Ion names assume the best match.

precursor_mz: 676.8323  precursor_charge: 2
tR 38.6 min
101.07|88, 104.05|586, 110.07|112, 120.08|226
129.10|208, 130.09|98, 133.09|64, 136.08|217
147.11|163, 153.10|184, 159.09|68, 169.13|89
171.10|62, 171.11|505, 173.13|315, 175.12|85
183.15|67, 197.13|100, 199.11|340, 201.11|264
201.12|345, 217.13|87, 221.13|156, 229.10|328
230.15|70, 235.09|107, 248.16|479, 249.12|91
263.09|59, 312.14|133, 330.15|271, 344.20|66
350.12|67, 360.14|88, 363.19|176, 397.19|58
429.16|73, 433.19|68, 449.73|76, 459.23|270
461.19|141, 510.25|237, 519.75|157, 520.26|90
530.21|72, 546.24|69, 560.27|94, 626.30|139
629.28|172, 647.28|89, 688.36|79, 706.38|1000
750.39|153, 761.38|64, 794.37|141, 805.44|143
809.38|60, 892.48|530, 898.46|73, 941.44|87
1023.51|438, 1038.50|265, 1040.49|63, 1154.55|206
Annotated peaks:
147.11,y1
248.16,y2
363.19,y3
510.25,y4
706.38,y6
805.44,y7
892.48,y8
1023.51,y9
1154.55,y10
626.30,y11 2+
199.11,b2
330.15,b3
461.19,b4
647.28,b6
129.10,y1-H2O
130.09,y1-NH3
230.15,y2-H2O
688.36,y6-H2O
312.14,b3-H2O
530.21,b5-H2O
629.28,b6-H2O
171.11,a2
433.19,a4
169.13,int. VP-CO
197.13,int. VP
201.11,int. PM-CO
229.10,int. PM
235.09,int. MM-CO
263.09,int. MM
344.20,int. PVF
350.12,int. MMS
360.14,int. PMM
459.23,int. PVFD
546.24,int. PMMSV
560.27,int. PVFDT
104.05,M immonium
120.08,F immonium
Suggested sequence: TPMMSVPVFDTK
Certainty: secure, 99%
Other possibilities: -
PTMs: none
Formula: C60H97N13O18S2
Theoretical neutral mass: 1351.6516 Da
Error: -1.1 ppm
Intensity explained: 71%
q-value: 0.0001
Protein: DNA-directed RNA polymerase I subunit RPA1 (Polr1a, O35134)
Residues: 1268-1279
Organism: Mus musculus
Observed mass: 1351.650 Da

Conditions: This sample is of Mus musculus origin. Sample conditions: strain: B16F10; material: cells; genotype: stable expression of TurboID-MFN2; extract: streptavidin pull-down of biotinylated proteins. Peptides were generated by digestion with trypsin. These are HCD spectra acquired on Q Exactive.